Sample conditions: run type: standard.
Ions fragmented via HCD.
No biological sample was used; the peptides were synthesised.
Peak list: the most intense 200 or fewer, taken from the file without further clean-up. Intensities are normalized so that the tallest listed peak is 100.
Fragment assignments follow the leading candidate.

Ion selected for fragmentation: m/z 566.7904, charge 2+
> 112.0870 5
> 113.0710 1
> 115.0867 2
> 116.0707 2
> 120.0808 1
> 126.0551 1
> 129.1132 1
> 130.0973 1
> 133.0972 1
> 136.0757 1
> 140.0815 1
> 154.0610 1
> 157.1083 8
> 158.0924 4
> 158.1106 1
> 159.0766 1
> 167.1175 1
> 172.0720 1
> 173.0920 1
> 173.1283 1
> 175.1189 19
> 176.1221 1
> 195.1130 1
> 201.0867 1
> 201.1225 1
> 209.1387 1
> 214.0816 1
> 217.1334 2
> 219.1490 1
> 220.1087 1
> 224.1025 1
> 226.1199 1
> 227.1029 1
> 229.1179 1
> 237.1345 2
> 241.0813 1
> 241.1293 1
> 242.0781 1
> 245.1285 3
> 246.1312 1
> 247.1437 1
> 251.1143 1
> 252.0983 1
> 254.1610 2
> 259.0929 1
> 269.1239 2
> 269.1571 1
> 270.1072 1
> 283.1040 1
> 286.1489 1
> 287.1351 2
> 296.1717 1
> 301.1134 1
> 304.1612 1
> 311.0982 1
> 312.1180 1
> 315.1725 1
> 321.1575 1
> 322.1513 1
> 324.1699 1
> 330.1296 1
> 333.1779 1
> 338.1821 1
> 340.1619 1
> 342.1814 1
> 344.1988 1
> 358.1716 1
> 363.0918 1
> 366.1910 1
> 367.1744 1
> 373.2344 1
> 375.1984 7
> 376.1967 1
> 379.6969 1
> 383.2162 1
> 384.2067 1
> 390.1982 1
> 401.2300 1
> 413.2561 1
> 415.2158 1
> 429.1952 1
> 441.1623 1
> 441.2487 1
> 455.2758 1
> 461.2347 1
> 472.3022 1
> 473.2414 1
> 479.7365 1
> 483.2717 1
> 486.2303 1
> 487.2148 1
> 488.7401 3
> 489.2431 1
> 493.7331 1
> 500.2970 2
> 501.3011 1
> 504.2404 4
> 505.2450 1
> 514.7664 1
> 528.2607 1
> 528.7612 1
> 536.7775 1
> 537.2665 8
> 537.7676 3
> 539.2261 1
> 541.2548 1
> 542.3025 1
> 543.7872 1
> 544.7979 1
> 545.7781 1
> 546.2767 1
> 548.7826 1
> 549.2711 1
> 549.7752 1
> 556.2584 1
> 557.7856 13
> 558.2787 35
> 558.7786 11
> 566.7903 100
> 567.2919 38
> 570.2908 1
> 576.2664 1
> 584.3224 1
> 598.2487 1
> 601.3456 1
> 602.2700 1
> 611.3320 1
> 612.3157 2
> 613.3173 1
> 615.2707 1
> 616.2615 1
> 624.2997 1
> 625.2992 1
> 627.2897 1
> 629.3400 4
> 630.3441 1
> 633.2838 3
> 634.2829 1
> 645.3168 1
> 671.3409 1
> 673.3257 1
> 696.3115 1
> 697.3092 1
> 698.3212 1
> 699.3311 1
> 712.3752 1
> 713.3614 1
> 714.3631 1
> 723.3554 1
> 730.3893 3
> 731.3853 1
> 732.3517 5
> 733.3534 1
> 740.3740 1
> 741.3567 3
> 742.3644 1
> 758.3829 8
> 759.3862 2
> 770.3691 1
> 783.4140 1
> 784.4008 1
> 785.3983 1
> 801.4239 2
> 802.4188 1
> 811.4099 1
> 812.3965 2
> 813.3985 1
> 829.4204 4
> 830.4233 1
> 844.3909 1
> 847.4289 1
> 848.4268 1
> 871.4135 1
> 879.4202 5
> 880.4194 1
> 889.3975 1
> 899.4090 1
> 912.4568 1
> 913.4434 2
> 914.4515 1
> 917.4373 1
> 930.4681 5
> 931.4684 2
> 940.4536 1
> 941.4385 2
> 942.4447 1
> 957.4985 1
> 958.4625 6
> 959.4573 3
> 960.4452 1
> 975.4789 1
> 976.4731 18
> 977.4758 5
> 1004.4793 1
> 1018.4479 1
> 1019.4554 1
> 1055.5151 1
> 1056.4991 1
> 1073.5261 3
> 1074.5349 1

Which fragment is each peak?
175.1189 y1
304.1612 y2
375.1984 y3
504.2404 y4
633.2838 y5
732.3517 y6
879.4202 y7
976.4731 y8
488.7401 y8^2
254.1610 b2
401.2300 b3
500.2970 b4
629.3400 b5
315.1725 b5^2
758.3829 b6
379.6969 b6^2
829.4204 b7
415.2158 b7^2
958.4625 b8
479.7365 b8^2
157.1083 y1-H2O
158.0924 y1-NH3
286.1489 y2-H2O
287.1351 y2-NH3
358.1716 y3-NH3
486.2303 y4-H2O
487.2148 y4-NH3
615.2707 y5-H2O
616.2615 y5-NH3
237.1345 b2-NH3
383.2162 b3-H2O
384.2067 b3-NH3
483.2717 b4-NH3
611.3320 b5-H2O
612.3157 b5-NH3
740.3740 b6-H2O
741.3567 b6-NH3
811.4099 b7-H2O
812.3965 b7-NH3
940.4536 b8-H2O
941.4385 b8-NH3
129.1132 a1
373.2344 a3
472.3022 a4
601.3456 a5
730.3893 a6
801.4239 a7
930.4681 a8
557.7856 p-H2O^2
558.2787 p-NH3^2
566.7903 p^2
173.0920 internal EA-CO
201.0867 internal EA
201.1225 internal VE-CO
217.1334 internal PF-CO
219.1490 internal FV-CO
229.1179 internal VE
241.0813 internal EE-H2O
245.1285 internal PF
247.1437 internal FV
259.0929 internal EE
312.1180 internal EEA-H2O
330.1296 internal EEA
344.1988 internal PFV
429.1952 internal VEEA
473.2414 internal PFVE
112.0870 imm. R-NH3
120.0808 imm. F
158.1106 y1-H2O M+1
176.1221 y1 M+1
246.1312 internal PF M+1
489.2431 y8^2 M+1
501.3011 b4 M+1
505.2450 y4 M+1
558.7786 p-NH3^2 M+1
567.2919 p^2 M+1
613.3173 b5-NH3 M+1
630.3441 b5 M+1
634.2829 y5 M+1
733.3534 y6 M+1
742.3644 b6-NH3 M+1
759.3862 b6 M+1
813.3985 b7-NH3 M+1
830.4233 b7 M+1
880.4194 y7 M+1
931.4684 a8 M+1
942.4447 b8-NH3 M+1
959.4573 b8 M+1
977.4758 y8 M+1

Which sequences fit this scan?
RPFVEEAER
Probability: 0.99
Alternative assignments: none in contention

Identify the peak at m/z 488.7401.
The ion y8^2 accounts for m/z 488.7401: the last 8 residues (PFVEEAER), charge 2+.

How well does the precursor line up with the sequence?
From the calculated m/z, 566.7909, an error of -0.9 ppm follows.

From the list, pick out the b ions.
b2, b3, b4, b5, b6, b7 and b8.